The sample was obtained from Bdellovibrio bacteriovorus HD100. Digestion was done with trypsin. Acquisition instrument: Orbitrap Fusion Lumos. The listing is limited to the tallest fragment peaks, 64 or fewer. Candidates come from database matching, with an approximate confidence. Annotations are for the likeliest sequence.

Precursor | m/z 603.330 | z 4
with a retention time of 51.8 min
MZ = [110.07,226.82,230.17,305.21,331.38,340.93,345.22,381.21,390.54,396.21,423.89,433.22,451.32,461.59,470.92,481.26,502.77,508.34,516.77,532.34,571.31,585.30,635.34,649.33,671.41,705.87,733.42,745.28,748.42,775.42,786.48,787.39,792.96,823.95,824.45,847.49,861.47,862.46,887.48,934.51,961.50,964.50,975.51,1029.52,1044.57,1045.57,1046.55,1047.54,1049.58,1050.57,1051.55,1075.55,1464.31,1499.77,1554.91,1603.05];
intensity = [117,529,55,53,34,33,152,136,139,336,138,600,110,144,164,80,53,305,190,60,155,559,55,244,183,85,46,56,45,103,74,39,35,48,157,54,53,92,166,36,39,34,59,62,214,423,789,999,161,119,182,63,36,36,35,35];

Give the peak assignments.
433.22 b9³⁺, 585.30 b8²⁺, 508.34 y2, 649.33 b9²⁺, 516.77 b7²⁺, 671.41 y3, 887.48 y5, 470.92 b10³⁺, 390.54 b8³⁺, 110.07 H immonium, 451.32 y1, 705.87 b10²⁺, 481.26 b6²⁺, 305.21 whole tag, 961.50 b6

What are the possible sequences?
(tmtpro)-RAGDEQAHQLISEYGK(tmtpro) (confidence 99%)

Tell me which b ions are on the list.
b6, b7, b8, b9 and b10.